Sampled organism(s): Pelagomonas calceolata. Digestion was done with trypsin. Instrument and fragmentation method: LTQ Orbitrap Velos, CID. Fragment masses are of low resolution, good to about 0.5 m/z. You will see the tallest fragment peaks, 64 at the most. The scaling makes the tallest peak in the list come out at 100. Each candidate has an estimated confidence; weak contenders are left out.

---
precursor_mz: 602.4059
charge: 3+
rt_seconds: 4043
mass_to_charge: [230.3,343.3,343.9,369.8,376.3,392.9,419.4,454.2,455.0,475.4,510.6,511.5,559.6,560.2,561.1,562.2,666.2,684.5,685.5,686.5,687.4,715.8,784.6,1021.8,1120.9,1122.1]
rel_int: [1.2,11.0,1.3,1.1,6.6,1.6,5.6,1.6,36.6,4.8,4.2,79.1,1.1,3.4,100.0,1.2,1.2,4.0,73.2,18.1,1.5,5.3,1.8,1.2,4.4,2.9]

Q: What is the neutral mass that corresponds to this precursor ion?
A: Neutral mass: 1804.196 Da; formula: (m/z − 1.00728) × 3.

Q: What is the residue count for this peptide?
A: Residues: 13.

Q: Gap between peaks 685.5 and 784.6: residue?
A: Gap 99.1: valine (V), residue mass 99.1.

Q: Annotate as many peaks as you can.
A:
y1 +K(tmt) 376.3
y2 +V 475.4
y4 +PI 685.5
y5 +V 784.6
b1 +(tmt)-I 343.3
b6^2 419.4
b7^2 +A 455.0
b8 +L 1021.8
b8^2 511.5
b9 +V 1120.9
b9^2 561.1
b12^2 +PIV 715.8
y4+i 686.5

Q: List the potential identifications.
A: (tmt)-IAPVQVALVPIVK(tmt) (prob. 99%)

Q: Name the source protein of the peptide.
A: proline--tRNA ligase (PECAL_1P30090, A0A8J2SB38), residues 359 to 371.